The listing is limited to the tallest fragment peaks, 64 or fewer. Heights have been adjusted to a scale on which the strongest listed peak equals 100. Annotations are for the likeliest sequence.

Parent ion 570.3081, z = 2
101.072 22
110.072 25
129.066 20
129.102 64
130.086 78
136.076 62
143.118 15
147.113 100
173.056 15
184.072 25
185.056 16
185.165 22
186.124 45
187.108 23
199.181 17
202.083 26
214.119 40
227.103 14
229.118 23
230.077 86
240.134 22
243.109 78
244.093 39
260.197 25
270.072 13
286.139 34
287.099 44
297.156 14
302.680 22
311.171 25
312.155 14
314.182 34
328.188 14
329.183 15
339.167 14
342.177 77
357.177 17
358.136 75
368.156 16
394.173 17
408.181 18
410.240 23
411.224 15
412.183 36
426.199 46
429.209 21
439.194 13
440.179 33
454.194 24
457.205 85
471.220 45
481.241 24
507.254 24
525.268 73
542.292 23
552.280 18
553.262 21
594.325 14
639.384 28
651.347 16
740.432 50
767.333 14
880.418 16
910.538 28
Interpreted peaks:
| m/z | ion |
|---|---|
| 110.072 | Imm-H |
| 129.102 | y1-H2O |
| 130.086 | y1-NH3 |
| 147.113 | y1 |
| 202.083 | a2 |
| 230.077 | b2 |
| 260.197 | y2 |
| 270.072 | b3-NH3 |
| 286.139 | int. DGL |
| 287.099 | b3 |
| 368.156 | int. THE |
| 481.241 | int. LTHE |
| 639.384 | y5 |
| 740.432 | y6 |
| 767.333 | b7 |
| 880.418 | b8 |
| 910.538 | y8 |
Likeliest peptide: NDGLTHEIIK [0.99]
Monoisotopic mass: 1138.5982 Da
Error: +3.0 ppm
Share of listed intensity explained: 33%
Stretches of unproven order: N1-D2, H6-E7

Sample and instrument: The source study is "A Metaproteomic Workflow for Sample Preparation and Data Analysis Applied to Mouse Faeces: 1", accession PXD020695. Sample conditions: organism: mouse gut metagenome; material: faeces. Enzyme used for proteolysis: trypsin. Recorded with HCD fragmentation (instrument: Q Exactive HF).